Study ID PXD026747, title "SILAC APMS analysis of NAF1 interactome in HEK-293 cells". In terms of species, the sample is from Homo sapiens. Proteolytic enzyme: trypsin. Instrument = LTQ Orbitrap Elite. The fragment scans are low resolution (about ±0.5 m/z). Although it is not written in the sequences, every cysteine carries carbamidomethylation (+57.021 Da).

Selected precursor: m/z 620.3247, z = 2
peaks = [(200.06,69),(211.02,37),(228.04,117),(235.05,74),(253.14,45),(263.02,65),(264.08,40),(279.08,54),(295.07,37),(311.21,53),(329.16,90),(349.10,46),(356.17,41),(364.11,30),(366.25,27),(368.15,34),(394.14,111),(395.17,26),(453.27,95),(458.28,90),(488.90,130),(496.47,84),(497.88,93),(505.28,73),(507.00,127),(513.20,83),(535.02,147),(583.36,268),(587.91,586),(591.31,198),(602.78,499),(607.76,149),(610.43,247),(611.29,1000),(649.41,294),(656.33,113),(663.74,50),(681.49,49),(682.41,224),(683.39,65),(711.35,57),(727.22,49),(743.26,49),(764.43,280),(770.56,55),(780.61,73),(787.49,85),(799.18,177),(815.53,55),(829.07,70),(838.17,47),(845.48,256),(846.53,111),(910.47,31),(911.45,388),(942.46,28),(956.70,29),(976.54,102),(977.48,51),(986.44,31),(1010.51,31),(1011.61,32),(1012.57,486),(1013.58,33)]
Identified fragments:
y2 +NR[Label:13C(6)]	295.07
y3 +A	366.25
y4 +S	453.27
y6 +PV	649.41
y7 +D	764.43
y8 +F	911.45
y9 +T	1012.57
y9²⁺	507.00
b2 +NL	228.04
b3 +T	329.16
b5 +FD	591.31
b7 +PV	787.49
y9-H2O²⁺	497.88
b3-H2O	311.21
b4-H2O	458.28
a2	200.06
prec-H2O²⁺	611.29
y9 isotope	1013.58
Interpretation: NLTFDPVSANR[Label:13C(6)]
Confidence: very high, 99%
PTMs: a heavy SILAC label on R11
Theoretical neutral mass: 1238.6351 Da
Mass error: -0.2 ppm
Intensity explained: 43%
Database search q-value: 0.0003
Species: Homo sapiens
Neutral mass: 1238.635 Da